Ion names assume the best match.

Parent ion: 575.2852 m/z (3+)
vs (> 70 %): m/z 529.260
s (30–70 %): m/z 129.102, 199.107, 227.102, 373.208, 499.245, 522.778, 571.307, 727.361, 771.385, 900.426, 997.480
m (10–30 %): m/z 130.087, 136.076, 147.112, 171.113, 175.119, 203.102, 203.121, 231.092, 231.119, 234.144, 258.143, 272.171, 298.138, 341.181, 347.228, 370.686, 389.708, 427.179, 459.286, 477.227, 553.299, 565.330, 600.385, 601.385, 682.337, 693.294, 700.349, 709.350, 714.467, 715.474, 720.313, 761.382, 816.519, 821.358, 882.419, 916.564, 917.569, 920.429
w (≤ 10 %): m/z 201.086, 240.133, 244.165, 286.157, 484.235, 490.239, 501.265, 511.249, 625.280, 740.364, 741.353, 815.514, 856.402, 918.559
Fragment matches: 147.112 is y1; 373.208 is y3; 571.307 is y5; 286.157 is y5^2; 700.349 is y6; 771.385 is y7; 900.426 is y8; 997.480 is y9; 499.245 is y9^2; 258.143 is b2; 529.260 is b5; 727.361 is b7; 477.227 is b9^2; 129.102 is y1-H2O; 130.087 is y1-NH3; 553.299 is y5-H2O; 682.337 is y6-H2O; 882.419 is y8-H2O; 490.239 is y9-H2O^2; 240.133 is b2-H2O; 511.249 is b5-H2O; 709.350 is b7-H2O; 501.265 is a5; 171.113 is internal PT-CO; 199.107 is internal PT; 201.086 is internal EA; 227.102 is internal PE; 298.138 is internal PEA; 341.181 is internal AAPT; 427.179 is internal PEAE; 625.280 is internal PTPEAE
Proposed peptide: KEEAAPTPEAEPTPEK
Match confidence: firm, 99%
Modifications: none
Theoretical neutral mass: 1722.8312 Da
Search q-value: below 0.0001
Protein match: EF-hand domain-containing protein (100115182, K7IPE2)
Taxon: Nasonia vitripennis

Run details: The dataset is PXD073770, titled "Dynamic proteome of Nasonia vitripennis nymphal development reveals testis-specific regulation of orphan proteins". Organism of origin: Nasonia vitripennis. Digestion enzyme: trypsin. Instrument = Q Exactive HF.